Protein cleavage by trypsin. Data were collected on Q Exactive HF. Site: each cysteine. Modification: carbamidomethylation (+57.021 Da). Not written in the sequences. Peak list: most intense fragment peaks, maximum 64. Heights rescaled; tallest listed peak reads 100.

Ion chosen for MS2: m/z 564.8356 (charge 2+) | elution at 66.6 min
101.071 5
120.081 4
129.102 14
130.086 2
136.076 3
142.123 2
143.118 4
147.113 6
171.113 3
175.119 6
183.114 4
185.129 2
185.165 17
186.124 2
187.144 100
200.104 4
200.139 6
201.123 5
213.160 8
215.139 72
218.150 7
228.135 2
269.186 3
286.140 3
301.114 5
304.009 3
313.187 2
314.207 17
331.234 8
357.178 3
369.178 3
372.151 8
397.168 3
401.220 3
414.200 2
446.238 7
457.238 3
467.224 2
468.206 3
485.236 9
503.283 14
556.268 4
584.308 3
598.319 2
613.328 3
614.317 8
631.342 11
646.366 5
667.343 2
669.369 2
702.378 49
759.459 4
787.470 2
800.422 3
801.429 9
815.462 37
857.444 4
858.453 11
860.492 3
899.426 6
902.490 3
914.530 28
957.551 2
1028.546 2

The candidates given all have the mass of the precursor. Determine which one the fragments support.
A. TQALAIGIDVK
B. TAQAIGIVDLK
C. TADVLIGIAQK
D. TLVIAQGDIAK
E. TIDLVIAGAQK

Answer: D (TLVIAQGDIAK). The number of matched b and y ions is 1 for A, 1 for B, 1 for C, 10 for D and 3 for E.

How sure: 99%
Marked peaks:
* 101.071 = immonium Q
* 129.102 = y1-H2O
* 130.086 = y1-NH3
* 147.113 = y1
* 185.129 = int. IA
* 185.165 = int. LV-CO
* 187.144 = a2
* 200.104 = int. AQ
* 200.139 = y2-H2O
* 201.123 = y2-NH3
* 213.160 = int. LV
* 215.139 = b2
* 218.150 = y2
* 286.140 = int. GDI
* 301.114 = int. QGD
* 313.187 = int. IAQ
* 314.207 = b3
* 331.234 = y3
* 357.178 = int. GDIA
* 372.151 = int. AQGD
* 414.200 = int. QGDI
* 503.283 = y5
* 613.328 = y6-H2O
* 614.317 = y6-NH3
* 631.342 = y6
* 702.378 = y7
* 815.462 = y8
* 914.530 = y9